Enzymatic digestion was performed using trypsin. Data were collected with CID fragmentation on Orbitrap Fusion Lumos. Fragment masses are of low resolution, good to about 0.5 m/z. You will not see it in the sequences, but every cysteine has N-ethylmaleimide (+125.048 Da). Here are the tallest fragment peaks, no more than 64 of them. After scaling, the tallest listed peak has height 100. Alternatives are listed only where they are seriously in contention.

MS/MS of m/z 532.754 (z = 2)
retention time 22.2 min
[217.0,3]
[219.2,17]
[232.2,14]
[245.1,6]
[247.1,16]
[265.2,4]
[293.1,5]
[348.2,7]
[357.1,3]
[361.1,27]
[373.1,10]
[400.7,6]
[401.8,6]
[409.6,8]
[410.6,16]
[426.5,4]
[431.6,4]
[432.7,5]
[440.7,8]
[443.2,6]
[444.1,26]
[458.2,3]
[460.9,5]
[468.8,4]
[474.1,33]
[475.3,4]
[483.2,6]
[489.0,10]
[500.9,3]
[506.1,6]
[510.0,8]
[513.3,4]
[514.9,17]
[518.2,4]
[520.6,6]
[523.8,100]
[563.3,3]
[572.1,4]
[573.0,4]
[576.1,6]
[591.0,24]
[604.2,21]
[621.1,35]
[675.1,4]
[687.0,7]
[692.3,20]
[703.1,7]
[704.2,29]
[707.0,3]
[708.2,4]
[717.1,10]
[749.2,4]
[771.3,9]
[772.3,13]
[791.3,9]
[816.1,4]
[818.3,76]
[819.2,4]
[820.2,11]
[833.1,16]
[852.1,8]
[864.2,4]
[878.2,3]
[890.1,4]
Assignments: 523.8 = precursor-H2O++, 621.1 = y5, 474.1 = y4, 704.2 = b6, 361.1 = y3, 444.1 = b4, 591.0 = b5, 604.2 = y5-NH3, 692.3 = y6, 410.6 = y7++, 833.1 = b7, 232.2 = y2, 820.2 = y7, 373.1 = b3, 245.1 = b2, 816.1 = b7-NH3, 217.0 = a2
Best hit: DEQAFIEGR (confidence 0.99)
Elemental formula: C45H69N13O17
Theoretical neutral mass: 1063.4934 Da
Backbone bonds with an ion: 6 of 8
Neutral mass: 1063.493 Da
Order not shown by the fragments: D1-E2, G8-R9